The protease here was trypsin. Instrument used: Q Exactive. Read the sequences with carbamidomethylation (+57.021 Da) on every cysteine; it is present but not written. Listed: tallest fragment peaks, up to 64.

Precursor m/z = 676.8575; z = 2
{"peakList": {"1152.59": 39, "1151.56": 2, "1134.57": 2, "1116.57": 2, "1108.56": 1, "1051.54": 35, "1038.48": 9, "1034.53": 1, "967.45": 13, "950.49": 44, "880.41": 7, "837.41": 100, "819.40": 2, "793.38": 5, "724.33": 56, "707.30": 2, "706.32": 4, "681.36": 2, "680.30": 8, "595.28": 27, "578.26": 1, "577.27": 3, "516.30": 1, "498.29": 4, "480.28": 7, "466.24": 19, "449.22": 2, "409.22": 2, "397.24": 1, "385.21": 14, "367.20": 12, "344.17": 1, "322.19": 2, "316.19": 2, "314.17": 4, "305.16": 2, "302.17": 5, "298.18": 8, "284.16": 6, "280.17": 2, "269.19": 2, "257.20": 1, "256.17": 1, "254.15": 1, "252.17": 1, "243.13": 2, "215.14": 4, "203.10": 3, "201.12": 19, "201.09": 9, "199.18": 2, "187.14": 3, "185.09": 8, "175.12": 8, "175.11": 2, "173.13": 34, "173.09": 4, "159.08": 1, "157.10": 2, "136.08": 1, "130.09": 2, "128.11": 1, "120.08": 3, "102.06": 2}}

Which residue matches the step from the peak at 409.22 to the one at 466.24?
The match is glycine (G): gap 57.02, residue mass 57.02.

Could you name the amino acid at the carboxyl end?
Arginine, symbol R.

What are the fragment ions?
175.12 (y1 +R), 322.19 (y2 +F), 409.22 (y3 +S), 466.24 (y4 +G), 595.28 (y5 +E), 724.33 (y6 +E), 837.41 (y7 +L), 950.49 (y8 +L), 1051.54 (y9 +T), 1152.59 (y10 +T), 201.12 (b2 +SL), 302.17 (b3 +T), 516.30 (b5 +TL), 305.16 (y2-17), 449.22 (y4-17), 577.27 (y5-18), 578.26 (y5-17), 706.32 (y6-18), 707.30 (y6-17), 819.40 (y7-18), 284.16 (b3-18), 385.21 (b4-18), 498.29 (b5-18), 173.13 (a2), 175.11 (TT-28 internal), 185.09 (TT-18 internal), 187.14 (LT-28 internal), 203.10 (TT internal), 215.14 (LT internal), 243.13 (LE internal), 298.18 (LTT-18 internal), 316.19 (LTT internal), 102.06 (immonium E), 120.08 (immonium F)

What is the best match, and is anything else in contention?
- SLTTLLEEGSFR [0.99]